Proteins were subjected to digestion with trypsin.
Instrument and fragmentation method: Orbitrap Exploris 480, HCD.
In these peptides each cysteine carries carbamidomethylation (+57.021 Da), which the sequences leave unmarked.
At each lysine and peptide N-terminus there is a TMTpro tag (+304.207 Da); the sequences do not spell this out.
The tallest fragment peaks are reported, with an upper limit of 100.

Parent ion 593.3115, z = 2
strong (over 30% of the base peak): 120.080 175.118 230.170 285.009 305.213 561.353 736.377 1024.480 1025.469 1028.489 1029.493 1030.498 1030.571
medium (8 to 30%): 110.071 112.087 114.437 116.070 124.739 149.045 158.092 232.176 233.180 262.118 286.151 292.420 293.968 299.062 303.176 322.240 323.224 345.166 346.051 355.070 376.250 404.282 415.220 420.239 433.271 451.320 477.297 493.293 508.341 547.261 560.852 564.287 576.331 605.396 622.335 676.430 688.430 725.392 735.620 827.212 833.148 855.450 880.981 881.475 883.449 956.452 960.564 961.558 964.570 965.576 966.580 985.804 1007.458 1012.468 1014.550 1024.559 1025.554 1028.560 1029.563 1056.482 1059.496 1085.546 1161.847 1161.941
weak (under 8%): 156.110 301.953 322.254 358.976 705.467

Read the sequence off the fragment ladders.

From precursor m/z 593.3115 and charge 2+, the neutral mass comes to 1184.608 Da.

Series: y; read from: C-terminus; start: water plus a proton (19.018):
y1 175.118: +156.100 = R
y2 303.176: +128.058 = Q
y4 564.287: +261.111 = a gap, perhaps F + N
MH+ minus the last y ion: 621.33 = a gap, perhaps M + W, after taking off the terminal +304.21

Take a proton (1.007) as the start and read the b series from the N-terminus:
b2 493.293: +492.286 = a gap, perhaps G + M, or S + T, after taking off the terminal +304.21
b3 622.335: +129.042 = E
b4 736.377: +114.042 = N
b5 883.449: +147.072 = F
Between the last b ion and the whole peptide (MH+ - H2O): 284.16 = a gap, perhaps Q + R

What the steps support is <492.286>ENFQR; they leave the rest open.

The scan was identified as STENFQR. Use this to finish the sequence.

- [TMTpro]-ST: calculated 492.287, observed 492.286
The whole peptide comes to 1184.611 Da, against 1184.608 measured.

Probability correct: 90%
Identified fragments: immonium R-17 at 112.087, immonium F at 120.080, y1-17 at 158.092, y1 at 175.118, y2-17 at 286.151, y2 at 303.176, cleaved tag at 305.213, b2 at 493.293, y4-17 at 547.261, y4 at 564.287, b3 at 622.335, b4 at 736.377, a5 at 855.450, b5 at 883.449